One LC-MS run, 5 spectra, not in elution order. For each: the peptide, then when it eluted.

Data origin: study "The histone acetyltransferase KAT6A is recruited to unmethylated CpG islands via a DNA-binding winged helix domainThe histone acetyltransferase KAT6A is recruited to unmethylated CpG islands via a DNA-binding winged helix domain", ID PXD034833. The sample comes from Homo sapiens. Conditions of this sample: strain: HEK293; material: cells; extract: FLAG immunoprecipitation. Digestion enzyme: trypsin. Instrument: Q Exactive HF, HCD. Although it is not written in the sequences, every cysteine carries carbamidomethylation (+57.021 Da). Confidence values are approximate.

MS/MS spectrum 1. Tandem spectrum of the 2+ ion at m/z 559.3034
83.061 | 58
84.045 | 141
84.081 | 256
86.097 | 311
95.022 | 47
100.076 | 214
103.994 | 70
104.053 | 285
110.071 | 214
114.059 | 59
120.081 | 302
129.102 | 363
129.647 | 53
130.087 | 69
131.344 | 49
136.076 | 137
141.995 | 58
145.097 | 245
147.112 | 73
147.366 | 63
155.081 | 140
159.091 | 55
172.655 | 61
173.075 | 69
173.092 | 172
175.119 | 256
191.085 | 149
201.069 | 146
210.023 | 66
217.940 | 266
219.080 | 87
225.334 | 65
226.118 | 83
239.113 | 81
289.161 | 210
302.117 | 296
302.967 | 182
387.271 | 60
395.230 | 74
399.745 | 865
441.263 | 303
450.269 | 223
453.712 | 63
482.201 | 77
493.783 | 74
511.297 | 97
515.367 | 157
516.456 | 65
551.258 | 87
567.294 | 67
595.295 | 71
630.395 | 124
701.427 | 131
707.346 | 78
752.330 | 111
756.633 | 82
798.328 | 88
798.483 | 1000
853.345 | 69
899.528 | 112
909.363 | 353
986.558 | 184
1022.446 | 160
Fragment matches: 175.119 -> y1, 387.271 -> y3, 515.367 -> y4, 630.395 -> y5, 701.427 -> y6, 798.483 -> y7, 399.745 -> y7++, 899.528 -> y8, 450.269 -> y8++, 986.558 -> y9, 493.783 -> y9++, 219.080 -> b2, 441.263 -> y8-H2O++, 201.069 -> b2-H2O, 302.117 -> b3-H2O, 191.085 -> a2, 84.081 -> immonium K-NH3, 86.097 -> immonium L/I, 104.053 -> immonium M
Top candidate: MSTPADKVLR
ID confidence: near certain
tR = 41.9 min

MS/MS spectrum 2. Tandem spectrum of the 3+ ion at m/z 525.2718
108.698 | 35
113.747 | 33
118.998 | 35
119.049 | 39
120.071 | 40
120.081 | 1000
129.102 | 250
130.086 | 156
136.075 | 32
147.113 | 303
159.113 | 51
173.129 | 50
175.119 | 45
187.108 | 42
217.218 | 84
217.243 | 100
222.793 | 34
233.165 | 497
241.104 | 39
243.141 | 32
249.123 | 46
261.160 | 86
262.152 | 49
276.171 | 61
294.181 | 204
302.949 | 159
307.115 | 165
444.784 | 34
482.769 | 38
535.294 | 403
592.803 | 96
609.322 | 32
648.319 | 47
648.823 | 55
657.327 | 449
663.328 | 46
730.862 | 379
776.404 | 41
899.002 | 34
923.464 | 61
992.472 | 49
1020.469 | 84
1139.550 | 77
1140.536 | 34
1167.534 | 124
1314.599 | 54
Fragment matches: 147.113 -> y1, 294.181 -> y2, 535.294 -> y9++, 592.803 -> y10++, 657.327 -> y11++, 730.862 -> y12++, 261.160 -> b2, 1167.534 -> b10, 129.102 -> y1-H2O, 130.086 -> y1-NH3, 276.171 -> y2-H2O, 648.319 -> y11-H2O++, 233.165 -> a2, 1139.550 -> a10, 120.081 -> immonium F, 648.823 -> y11-H2O++ isotope
Top candidate: LFEDQRFGSSLFK
ID confidence: near certain
tR = 63.7 min

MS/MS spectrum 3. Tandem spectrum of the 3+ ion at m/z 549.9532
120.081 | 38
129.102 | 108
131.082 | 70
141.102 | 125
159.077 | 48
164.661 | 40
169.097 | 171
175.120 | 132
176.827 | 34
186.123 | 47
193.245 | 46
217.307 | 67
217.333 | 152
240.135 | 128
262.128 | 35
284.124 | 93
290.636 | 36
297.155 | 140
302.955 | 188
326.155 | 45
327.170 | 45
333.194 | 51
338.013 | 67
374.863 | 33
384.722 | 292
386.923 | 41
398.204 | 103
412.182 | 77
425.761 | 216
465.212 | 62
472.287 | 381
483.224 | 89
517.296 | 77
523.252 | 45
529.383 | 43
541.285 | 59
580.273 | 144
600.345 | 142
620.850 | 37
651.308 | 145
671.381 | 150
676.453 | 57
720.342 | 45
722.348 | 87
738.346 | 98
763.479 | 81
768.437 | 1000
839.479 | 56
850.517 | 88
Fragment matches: 175.120 -> y1, 472.287 -> y4, 600.345 -> y5, 671.381 -> y6, 768.437 -> y7, 384.722 -> y7++, 839.479 -> y8, 159.077 -> b2, 327.170 -> b4, 398.204 -> b5, 738.346 -> b9, 720.342 -> b9-H2O, 131.082 -> a2, 141.102 -> internal PA-CO, 169.097 -> internal PA, 240.135 -> internal PAA, 284.124 -> internal PAD, 297.155 -> internal PAQ, 412.182 -> internal PADGA, 483.224 -> internal PADGAA, 523.252 -> internal PAAPAD
Top candidate: ASPAAPADGAAPAQPSIR
ID confidence: near certain
tR = 44.9 min

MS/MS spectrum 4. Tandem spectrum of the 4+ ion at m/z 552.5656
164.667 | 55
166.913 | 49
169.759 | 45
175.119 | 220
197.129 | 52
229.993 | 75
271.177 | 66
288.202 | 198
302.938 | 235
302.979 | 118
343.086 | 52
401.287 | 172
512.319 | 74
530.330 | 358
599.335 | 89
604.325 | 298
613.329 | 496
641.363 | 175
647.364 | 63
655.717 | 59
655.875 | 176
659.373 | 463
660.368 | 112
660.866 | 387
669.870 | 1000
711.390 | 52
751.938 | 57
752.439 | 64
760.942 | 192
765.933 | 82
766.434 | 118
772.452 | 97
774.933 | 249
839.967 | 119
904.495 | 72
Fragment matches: 175.119 -> y1, 288.202 -> y2, 401.287 -> y3, 530.330 -> y4, 659.373 -> y5, 772.452 -> y6, 655.717 -> y16+++, 613.329 -> b10++, 669.870 -> b11++, 774.933 -> b13++, 271.177 -> y2-NH3, 512.319 -> y4-H2O, 641.363 -> y5-H2O, 604.325 -> b10-H2O++, 660.866 -> b11-H2O++, 765.933 -> b13-H2O++, 766.434 -> b13-NH3++
Top candidate: EIELLRREGELPLEELLR
ID confidence: near certain
tR = 72.1 min

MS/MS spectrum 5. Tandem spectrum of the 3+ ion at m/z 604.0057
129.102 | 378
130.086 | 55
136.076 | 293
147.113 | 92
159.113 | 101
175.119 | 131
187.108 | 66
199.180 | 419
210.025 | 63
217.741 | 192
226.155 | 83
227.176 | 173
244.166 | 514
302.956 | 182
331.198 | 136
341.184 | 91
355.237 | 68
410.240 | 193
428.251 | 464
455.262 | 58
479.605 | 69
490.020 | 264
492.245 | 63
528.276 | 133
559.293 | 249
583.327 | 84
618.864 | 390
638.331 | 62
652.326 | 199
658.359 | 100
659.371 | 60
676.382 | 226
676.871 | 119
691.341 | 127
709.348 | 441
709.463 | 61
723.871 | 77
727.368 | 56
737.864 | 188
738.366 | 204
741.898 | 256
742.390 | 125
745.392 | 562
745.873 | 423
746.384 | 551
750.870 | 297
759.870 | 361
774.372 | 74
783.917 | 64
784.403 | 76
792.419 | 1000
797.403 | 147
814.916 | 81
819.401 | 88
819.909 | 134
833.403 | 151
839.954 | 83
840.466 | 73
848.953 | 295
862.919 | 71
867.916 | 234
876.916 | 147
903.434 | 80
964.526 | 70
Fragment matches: 175.119 -> y1, 709.463 -> y5, 355.237 -> y5++, 618.864 -> y10++, 676.382 -> y11++, 741.898 -> y12++, 792.419 -> y13++, 848.953 -> y14++, 227.176 -> b2, 783.917 -> y13-NH3++, 839.954 -> y14-H2O++, 199.180 -> a2
Top candidate: ILTMDGLIEDIKHRR
ID confidence: near certain
tR = 63.4 min